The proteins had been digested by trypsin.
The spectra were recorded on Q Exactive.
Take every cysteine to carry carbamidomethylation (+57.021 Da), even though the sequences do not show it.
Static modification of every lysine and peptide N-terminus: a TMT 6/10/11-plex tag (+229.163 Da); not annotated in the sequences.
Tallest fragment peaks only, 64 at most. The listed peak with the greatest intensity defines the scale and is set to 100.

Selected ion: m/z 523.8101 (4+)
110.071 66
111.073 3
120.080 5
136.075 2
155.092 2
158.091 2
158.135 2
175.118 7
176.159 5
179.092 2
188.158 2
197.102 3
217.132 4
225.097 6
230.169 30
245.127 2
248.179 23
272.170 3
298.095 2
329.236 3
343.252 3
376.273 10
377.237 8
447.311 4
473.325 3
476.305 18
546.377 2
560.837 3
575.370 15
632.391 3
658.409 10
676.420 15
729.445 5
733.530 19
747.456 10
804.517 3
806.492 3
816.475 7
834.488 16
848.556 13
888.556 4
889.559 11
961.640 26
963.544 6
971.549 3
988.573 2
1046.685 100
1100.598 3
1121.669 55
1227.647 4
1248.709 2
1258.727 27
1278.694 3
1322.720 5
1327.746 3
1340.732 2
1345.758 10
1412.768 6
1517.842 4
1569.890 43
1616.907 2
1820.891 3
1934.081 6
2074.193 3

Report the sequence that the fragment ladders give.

At charge 4+, a precursor m/z of 523.8101 gives a neutral mass of 2091.211 Da.

Here is the y series, read from the C-terminus and starting from water plus a proton (19.018):
y1 376.273: +357.255 = K(+229.16)
y2 733.530: +357.257 = K(+229.16)
y3 848.556: +115.026 = D
y4 961.640: +113.084 = L/I
y5 1121.669: +160.029 = C(+57.02)
y6 1258.727: +137.058 = H
y7 1345.758: +87.031 = S
y9 1517.842: +172.084 = a mass that would fit A + T
y10 1616.907: +99.065 = V
The last y ion falls 475.31 short of MH+, which corresponds to a mass that would fit F + V, after taking off the terminal +229.16

Beginning at a proton (1.007), read the b ions from the N-terminus:
b1 377.237: +376.230 = F with the terminal +229.16
b2 476.305: +99.068 = V
b3 575.370: +99.065 = V
b4 676.420: +101.050 = T
b5 747.456: +71.036 = A
b6 834.488: +87.032 = S
b7 971.549: +137.061 = H

For the matched peptide, FVVTASHCIDKK, the calculated mass is 2091.212 Da. These steps cannot tell L from I.

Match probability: 99%
Assigned peaks: imm H = 110.07; imm H isotope = 111.07; imm F = 120.08; int(SH-CO) = 197.10; int(SH) = 225.10; cleaved tag = 230.17; int(HC) = 298.10; y1 = 376.27; b1 = 377.24; b2 = 476.31; b3 = 575.37; b4-H2O = 658.41; b4 = 676.42; b5-H2O = 729.45; y2 = 733.53; b5 = 747.46; a6 = 806.49; b6-H2O = 816.48; b6 = 834.49; y3 = 848.56; y4 = 961.64; b7 = 971.55; y5 = 1121.67; y6 = 1258.73; y7-H2O = 1327.75; y7 = 1345.76; y9 = 1517.84; y10 = 1616.91